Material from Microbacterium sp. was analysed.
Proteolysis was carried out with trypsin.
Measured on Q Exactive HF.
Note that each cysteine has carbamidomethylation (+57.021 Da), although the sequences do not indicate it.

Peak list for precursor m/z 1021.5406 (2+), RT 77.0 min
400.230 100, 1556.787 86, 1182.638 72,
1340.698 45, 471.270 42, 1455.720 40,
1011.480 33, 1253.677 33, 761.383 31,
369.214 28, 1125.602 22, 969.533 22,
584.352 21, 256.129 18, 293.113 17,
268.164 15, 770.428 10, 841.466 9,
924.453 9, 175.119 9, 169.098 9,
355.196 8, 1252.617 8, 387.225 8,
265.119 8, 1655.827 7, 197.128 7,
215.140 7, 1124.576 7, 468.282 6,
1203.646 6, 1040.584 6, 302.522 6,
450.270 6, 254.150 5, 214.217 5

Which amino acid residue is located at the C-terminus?
R, that is, arginine.

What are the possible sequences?
#1 LTATVTDSAGGVQAWLAPGAR	99%

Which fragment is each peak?
400.230 (y4+); 1556.787 (y16+); 1182.638 (y12+); 1340.698 (y14+); 471.270 (y5+); 1455.720 (y15+); 1253.677 (y13+); 369.214 (b4-H2O+); 1125.602 (y11+); 969.533 (y9+); 584.352 (y6+); 268.164 (b3-H2O+); 770.428 (y7+); 841.466 (y8+); 175.119 (y1+); 169.098 (internal AP); 387.225 (b4+); 1655.827 (y17+); 197.128 (b2-H2O+); 215.140 (b2+); 468.282 (b5-H2O+)

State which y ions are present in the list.
y1, y4, y5, y6, y7, y8, y9, y11, y12, y13, y14, y15, y16 and y17.

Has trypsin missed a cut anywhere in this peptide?
It has none.

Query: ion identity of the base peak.
Peak at m/z 400.230, assigned y4+: the last 4 residues (PGAR), charge 1+.

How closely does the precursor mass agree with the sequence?
Error in ppm: +3.6 (calculated m/z 1021.5369).